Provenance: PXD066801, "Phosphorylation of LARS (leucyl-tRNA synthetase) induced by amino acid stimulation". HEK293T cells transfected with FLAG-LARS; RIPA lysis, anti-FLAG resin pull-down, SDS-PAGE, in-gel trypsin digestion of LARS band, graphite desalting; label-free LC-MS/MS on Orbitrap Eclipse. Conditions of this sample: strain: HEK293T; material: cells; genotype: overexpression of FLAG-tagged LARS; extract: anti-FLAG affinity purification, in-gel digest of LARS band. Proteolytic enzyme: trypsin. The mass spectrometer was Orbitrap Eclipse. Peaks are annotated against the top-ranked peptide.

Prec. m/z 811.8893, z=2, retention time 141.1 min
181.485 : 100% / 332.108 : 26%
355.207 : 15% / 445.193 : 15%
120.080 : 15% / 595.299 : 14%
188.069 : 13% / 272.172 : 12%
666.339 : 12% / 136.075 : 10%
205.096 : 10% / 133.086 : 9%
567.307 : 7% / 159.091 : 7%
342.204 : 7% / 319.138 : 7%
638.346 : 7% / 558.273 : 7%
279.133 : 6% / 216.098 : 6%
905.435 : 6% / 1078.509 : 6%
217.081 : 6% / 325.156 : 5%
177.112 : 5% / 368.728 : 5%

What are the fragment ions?
205.10 y1 +W, 319.14 y2 +N, 217.08 b2 +SE, 332.11 b3 +D, 445.19 b4 +L, 558.27 b5 +I, 120.08 Imm-F, 159.09 Imm-W

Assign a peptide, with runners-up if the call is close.
#1 SEDLIAEFAQVTNW | very high, 99%